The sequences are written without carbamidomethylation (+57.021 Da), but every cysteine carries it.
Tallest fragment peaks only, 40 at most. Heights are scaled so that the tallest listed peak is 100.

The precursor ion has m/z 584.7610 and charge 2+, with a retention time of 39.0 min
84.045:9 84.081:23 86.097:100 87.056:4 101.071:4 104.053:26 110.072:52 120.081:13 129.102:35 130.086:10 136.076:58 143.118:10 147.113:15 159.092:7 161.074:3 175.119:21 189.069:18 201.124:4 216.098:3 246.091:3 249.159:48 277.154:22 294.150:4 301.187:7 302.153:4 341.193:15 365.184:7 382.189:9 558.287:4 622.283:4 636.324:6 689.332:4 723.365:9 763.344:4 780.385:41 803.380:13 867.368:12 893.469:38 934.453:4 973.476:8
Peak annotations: 84.045 -> immonium E-H2O; 84.081 -> immonium K-NH3; 86.097 -> immonium L/I; 87.056 -> immonium N; 101.071 -> immonium Q; 104.053 -> immonium M; 129.102 -> y1-H2O; 130.086 -> y1-NH3; 147.113 -> y1; 161.074 -> a2; 189.069 -> b2; 294.150 -> y2; 301.187 -> y3-CH4SO; 302.153 -> b3; 365.184 -> y3; 558.287 -> y5-CH4SO; 622.283 -> y5; 689.332 -> y6-CH4SO; 867.368 -> y7; 973.476 -> y9-CH4SO
Suggested sequence: MGINMEQAM[+15.9949]K [99%]
Modifications: oxidation on M9 | Formula: C46H81N13O16S3 | Error: -1.0 ppm | Matched intensity: 44% | Bonds covered: 6 of 9 | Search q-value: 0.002 | Protein: Uncharacterized protein (DPMN_066046, A0A9D3YSR7) | Location: 42-51 | Neutral mass: 1167.507 Da

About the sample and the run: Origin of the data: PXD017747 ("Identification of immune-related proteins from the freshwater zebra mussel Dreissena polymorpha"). Species of origin: Dreissena polymorpha. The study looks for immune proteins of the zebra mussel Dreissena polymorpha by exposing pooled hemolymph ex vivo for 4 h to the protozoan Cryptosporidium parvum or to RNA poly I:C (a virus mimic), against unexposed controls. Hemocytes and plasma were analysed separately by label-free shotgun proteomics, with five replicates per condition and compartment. enzyme=trypsin. Source instrument: Q Exactive HF.